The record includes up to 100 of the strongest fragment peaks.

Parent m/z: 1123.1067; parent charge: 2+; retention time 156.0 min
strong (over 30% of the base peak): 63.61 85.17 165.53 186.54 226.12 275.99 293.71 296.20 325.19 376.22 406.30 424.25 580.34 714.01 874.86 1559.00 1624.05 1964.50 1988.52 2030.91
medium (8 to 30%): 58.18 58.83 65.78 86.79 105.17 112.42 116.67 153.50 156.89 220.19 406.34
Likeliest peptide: GAPVVGVIYNPFLDQLWSAAK (prob. 0.90)
Mass error: +2.0 ppm; Intensity explained: 23%; Cleavages seen: 5 of 20; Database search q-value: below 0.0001; From protein: Inositol-1-monophosphatase (CNAG_01823, T2BNH7); Position in protein: 120-140; Taxon: Cryptococcus neoformans; Neutral mass: 2244.199 Da
Assignments: 376.22 y4 | 226.12 b3 | 325.19 b4 | 424.25 b5 | 580.34 b7 | 296.20 int(PVV)

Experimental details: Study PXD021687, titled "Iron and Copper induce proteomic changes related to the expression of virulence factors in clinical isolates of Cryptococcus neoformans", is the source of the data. Sample: Cryptococcus neoformans VNI. Recorded for this sample: strain: clinical isolate 2807 (VNI); material: cytoplasmic protein extract of yeast cells; medium: minimal medium. Proteolytic enzyme: trypsin. Spectra were acquired on Q Exactive HF.